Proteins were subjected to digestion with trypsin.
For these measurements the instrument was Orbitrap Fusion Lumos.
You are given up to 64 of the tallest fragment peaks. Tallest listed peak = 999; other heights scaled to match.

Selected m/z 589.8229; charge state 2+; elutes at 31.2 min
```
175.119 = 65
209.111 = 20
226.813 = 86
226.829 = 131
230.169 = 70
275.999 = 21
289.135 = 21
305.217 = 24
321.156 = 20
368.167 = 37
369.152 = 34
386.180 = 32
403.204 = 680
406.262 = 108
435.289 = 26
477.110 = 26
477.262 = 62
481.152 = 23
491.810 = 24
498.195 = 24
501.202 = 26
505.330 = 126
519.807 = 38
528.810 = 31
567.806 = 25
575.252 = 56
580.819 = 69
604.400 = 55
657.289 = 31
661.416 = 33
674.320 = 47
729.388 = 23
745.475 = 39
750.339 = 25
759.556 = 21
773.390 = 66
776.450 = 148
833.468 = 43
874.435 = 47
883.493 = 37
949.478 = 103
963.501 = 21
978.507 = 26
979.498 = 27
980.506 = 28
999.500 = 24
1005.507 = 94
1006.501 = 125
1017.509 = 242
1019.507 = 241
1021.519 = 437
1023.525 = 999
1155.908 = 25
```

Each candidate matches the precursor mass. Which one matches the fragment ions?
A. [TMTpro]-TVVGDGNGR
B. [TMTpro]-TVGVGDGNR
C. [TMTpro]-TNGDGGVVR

A. b and y ions that find a matching peak: 11 for A, 7 for B and 3 for C.

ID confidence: 99%
Peaks accounted for: 403.204 -> y4 | 776.450 -> b5 | 505.330 -> b2 | 406.262 -> b1 | 580.819 -> precursor-H2O(2+) | 773.390 -> y8 | 175.119 -> y1 | 575.252 -> y6 | 604.400 -> b3 | 674.320 -> y7 | 833.468 -> b6 | 661.416 -> b4 | 386.180 -> y4-NH3 | 657.289 -> y7-NH3 | 501.202 -> y5-NH3 | 305.217 -> intact tag